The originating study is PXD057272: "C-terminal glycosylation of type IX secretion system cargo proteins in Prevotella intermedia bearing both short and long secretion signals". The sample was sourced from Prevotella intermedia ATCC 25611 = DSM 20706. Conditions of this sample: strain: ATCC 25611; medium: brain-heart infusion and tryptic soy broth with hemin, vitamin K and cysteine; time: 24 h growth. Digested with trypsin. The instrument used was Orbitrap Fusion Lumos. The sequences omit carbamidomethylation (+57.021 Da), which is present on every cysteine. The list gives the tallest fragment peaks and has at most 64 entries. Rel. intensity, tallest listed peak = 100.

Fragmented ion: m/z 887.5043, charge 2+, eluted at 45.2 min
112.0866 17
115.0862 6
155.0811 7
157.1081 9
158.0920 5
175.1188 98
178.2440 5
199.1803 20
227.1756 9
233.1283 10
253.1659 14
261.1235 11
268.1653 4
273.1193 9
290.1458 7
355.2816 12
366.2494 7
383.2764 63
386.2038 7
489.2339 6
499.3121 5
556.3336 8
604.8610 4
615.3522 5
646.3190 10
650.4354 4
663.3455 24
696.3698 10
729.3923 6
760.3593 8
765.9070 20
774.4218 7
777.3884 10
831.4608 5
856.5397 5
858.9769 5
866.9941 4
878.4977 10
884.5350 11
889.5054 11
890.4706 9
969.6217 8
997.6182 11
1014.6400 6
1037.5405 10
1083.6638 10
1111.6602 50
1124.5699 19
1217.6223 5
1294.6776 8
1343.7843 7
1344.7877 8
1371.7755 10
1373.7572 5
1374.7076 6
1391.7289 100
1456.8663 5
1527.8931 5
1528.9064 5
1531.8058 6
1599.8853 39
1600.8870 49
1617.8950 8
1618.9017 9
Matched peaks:
175.1188,y1 +R
290.1458,y2 +D
663.3455,y5 +PYI
777.3884,y6 +N
890.4706,y7 +L
1037.5405,y8 +F
1124.5699,y9 +S
1294.6776,y11 +GI
1391.7289,y12 +P
696.3698,y12(2+)
774.4218,y13(2+) +R
227.1756,b2 +IL
383.2764,b3 +R
650.4354,b6 +PGI
884.5350,b8 +SF
997.6182,b9 +L
499.3121,b9(2+)
1111.6602,b10 +N
556.3336,b10(2+)
604.8610,b11(2+) +P
1371.7755,b12 +Y
1599.8853,b14 +ID
157.1081,y1-H2O
158.0920,y1-NH3
273.1193,y2-NH3
386.2038,y3-NH3
646.3190,y5-NH3
760.3593,y6-NH3
1374.7076,y12-NH3
765.9070,y13-NH3(2+)
366.2494,b3-NH3
199.1803,a2
355.2816,a3
856.5397,a8
969.6217,a9
1083.6638,a10
1343.7843,a12
878.4977,precursor-H2O(2+)
155.0811,internal PG
233.1283,internal PY-CO
261.1235,internal PY
268.1653,internal PGI
489.2339,internal PYID
615.3522,internal PGISFL
112.0866,immonium R-NH3
1344.7877,a12 M+1
1600.8870,b14 M+1
Likeliest peptide: ILRPGISFLNPYIDR, 0.99
Modified residues: none
Elemental formula: C83H132N22O21
Backbone bonds with an ion: 12 of 14
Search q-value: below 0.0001